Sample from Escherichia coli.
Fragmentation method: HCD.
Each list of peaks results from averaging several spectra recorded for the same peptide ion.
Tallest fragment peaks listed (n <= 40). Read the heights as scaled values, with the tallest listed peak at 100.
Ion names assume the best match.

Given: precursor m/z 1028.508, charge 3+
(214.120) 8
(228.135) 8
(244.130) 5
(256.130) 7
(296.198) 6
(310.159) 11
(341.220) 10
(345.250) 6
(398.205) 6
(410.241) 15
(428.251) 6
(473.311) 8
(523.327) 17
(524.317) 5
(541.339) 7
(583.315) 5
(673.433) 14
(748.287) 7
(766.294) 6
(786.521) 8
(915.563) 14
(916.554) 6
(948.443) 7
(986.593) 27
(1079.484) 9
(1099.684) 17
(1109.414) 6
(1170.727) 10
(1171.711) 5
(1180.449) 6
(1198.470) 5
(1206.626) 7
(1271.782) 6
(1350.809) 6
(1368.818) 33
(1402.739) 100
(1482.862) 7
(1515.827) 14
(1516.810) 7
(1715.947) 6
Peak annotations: y13 at 1368.82 | y9 at 986.59 | y10 at 1099.68 | y8 at 915.56 | y6 at 673.43 | y11 at 1170.73 | internal IQV at 341.22 | y7 at 786.52 | y4 at 473.31 | internal AAA at 214.12 | y14 at 1482.86 | b3-H2O at 256.13 | y10-H2O 2+ at 541.34 | y3 at 345.25 | internal SIQV at 428.25 | b5-H2O at 398.21 | y13-H2O at 1350.81 | y12 at 1271.78 | y8 isotope at 916.55 | internal TAA at 244.13 | internal PTALAE at 583.32 | y11 isotope at 1171.71
Best match: TTAAAC(cys)LM(ox)TEAPSFANPTALAELSIQVVK - 85%
Modifications: cysteinylation on C6 and oxidation on M8
Chemical formula: C132H219N33O45S3
Calculated mass: 3082.5025 Da
Intensity explained: 48%
Bond coverage: 11 of 28